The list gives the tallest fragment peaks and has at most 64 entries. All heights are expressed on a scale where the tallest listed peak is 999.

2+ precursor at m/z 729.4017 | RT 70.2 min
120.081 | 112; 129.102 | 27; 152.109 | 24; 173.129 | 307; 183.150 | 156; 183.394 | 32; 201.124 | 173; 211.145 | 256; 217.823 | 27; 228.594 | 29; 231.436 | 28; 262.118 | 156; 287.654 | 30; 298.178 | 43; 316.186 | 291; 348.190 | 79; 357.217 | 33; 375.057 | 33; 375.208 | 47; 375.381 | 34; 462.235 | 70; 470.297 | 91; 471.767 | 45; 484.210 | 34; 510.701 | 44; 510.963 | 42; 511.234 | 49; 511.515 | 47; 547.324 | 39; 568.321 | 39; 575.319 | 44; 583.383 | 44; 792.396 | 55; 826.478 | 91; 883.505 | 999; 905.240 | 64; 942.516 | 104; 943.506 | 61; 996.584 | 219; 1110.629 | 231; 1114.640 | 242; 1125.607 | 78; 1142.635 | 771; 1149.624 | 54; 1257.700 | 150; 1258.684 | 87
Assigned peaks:
y9 883.51
b11 1142.64
a2 173.13
y3 316.19
internal PL 211.15
a11 1114.64
y11 1110.63
y10 996.58
b2 201.12
internal PL-CO 183.15
internal FN 262.12
y12 1257.70
immonium F 120.08
y8 826.48
b3 348.19
b11-NH3 1125.61
b4 462.24
b5 575.32
y3-H2O 298.18
a5 547.32
Peptide call: SIFNIGSRGPLPLS
Confidence in the match: 0.90
Competing matches: n/a
Modified residues: none; Theoretical neutral mass: 1456.8038 Da; Share of listed intensity explained: 79%; Bond coverage: 6 of 13; Protein's organism: Homo sapiens; Stretches of unproven order: S1-I2, S7-L11, P12-S14

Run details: Derived from Homo sapiens. Sample preparation did not include digestion with a protease.